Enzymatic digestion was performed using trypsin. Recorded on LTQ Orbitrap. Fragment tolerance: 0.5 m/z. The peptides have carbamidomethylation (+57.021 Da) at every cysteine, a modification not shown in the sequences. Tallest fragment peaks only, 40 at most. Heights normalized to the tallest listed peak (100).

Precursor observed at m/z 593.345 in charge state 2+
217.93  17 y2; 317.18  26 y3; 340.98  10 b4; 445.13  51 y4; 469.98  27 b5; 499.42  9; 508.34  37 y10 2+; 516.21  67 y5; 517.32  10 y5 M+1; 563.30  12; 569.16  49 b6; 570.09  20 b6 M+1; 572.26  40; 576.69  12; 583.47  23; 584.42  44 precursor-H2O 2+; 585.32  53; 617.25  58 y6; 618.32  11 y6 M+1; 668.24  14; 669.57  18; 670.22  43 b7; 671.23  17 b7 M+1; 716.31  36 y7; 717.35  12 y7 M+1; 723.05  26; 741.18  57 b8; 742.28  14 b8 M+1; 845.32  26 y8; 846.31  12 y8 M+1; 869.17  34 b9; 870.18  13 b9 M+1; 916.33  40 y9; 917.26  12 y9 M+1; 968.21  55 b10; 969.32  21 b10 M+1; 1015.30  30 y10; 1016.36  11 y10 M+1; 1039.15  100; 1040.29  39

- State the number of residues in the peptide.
  Residue count: 12.

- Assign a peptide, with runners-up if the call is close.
  AVVAEVTAQVAK
Probability: 0.99

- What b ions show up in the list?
  b4, b5, b6, b7, b8, b9 and b10.

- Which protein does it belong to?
  Large ribosomal subunit protein uL10 (rplJ, B2UEN8, Ralstonia pickettii), residues 10 to 21.